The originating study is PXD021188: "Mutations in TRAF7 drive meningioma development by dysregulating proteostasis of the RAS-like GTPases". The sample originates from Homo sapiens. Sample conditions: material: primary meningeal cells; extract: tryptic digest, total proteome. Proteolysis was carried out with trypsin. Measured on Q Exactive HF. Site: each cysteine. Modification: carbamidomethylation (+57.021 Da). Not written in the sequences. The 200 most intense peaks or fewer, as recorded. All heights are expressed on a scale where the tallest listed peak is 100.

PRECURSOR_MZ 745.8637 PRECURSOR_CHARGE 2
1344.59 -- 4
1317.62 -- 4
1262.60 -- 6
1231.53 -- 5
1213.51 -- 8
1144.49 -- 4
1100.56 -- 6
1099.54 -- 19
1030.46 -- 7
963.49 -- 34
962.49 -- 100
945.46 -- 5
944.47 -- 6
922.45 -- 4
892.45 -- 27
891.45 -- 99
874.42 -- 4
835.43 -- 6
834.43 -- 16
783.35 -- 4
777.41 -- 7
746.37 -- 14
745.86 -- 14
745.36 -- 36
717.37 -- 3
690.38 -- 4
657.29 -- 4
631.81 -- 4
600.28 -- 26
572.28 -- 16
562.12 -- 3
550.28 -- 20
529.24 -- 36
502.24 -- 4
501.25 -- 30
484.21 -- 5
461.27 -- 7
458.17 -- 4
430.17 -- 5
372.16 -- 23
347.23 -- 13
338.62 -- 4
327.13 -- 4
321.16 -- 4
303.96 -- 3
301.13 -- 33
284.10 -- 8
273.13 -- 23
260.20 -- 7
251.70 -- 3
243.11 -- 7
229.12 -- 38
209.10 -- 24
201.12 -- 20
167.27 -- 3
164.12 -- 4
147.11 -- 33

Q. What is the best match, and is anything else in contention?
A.
  VEYHAGGSTQNSIK, probability 99%

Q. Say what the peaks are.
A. 147.11 y(1); 260.20 y(2); 347.23 y(3); 461.27 y(4); 690.38 y(6); 777.41 y(7); 834.43 y(8); 891.45 y(9); 962.49 y(10); 1099.54 y(11); 550.28 y(11)^2+; 1262.60 y(12); 631.81 y(12)^2+; 229.12 b(2); 529.24 b(4); 600.28 b(5); 657.29 b(6); 1030.46 b(10); 1144.49 b(11); 1231.53 b(12); 874.42 y(9)-17; 944.47 y(10)-18; 945.46 y(10)-17; 1213.51 b(12)-18; 201.12 a(2); 572.28 a(5); 209.10 int. HA; 243.11 int. QN; 273.13 int. YH-28; 301.13 int. YH; 372.16 int. YHA; 835.43 y(8) 13C; 892.45 y(9) 13C; 963.49 y(10) 13C

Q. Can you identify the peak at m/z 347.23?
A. Ion y(3) is the peak at m/z 347.23: the last 3 residues (SIK), charge 1+.

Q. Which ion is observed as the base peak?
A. The ion y(10) gives the peak at m/z 962.49; it corresponds to the last 10 residues (AGGSTQNSIK), charge 1+.